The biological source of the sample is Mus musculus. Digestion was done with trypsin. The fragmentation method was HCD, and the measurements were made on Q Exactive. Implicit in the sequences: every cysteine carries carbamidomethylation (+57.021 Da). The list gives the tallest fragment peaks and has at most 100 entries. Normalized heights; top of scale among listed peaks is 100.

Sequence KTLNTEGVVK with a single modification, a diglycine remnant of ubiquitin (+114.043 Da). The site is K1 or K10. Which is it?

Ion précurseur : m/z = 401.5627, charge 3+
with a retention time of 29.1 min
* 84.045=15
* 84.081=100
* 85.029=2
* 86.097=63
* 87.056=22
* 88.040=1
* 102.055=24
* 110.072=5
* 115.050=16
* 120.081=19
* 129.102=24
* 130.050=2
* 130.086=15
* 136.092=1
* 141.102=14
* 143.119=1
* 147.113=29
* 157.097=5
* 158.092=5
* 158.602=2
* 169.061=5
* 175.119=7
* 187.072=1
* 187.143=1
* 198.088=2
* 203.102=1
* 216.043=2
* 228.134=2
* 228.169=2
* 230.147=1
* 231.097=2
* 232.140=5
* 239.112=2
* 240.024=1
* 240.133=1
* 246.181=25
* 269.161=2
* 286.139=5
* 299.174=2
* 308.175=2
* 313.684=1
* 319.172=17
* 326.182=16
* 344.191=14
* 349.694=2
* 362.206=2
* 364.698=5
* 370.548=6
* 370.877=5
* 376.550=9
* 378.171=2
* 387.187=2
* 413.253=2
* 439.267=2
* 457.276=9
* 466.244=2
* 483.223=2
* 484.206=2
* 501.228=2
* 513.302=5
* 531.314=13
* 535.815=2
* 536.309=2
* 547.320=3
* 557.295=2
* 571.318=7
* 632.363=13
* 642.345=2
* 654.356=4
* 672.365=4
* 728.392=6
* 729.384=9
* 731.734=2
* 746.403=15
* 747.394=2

The peptide is K[GG]TLNTEGVVK; the site is K1. Evidence: y1 at 147.113, y2 at 246.181 and y5 at 531.314. Fits K1. Does not fit K10.

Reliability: 99%
Ions assigned:
* 147.113 = y1
* 246.181 = y2
* 531.314 = y5
* 632.363 = y6
* 746.403 = y7
* 344.191 = b2
* 457.276 = b3
* 571.318 = b4
* 672.365 = b5
* 129.102 = y1-18
* 130.086 = y1-17
* 228.169 = y2-18
* 513.302 = y5-18
* 308.175 = y6-17^2
* 728.392 = y7-18
* 729.384 = y7-17
* 364.698 = y7-18^2
* 326.182 = b2-18
* 439.267 = b3-18
* 654.356 = b5-18
* 157.097 = GV internal
* 169.061 = EG-18 internal
* 187.072 = EG internal
* 203.102 = TE-28 internal
* 228.134 = LN internal
* 231.097 = TE internal
* 286.139 = EGV internal
* 387.187 = TEGV internal
* 84.045 = imm. E-18
* 84.081 = imm. K-17
* 86.097 = imm. L/I
* 87.056 = imm. N
* 102.055 = imm. E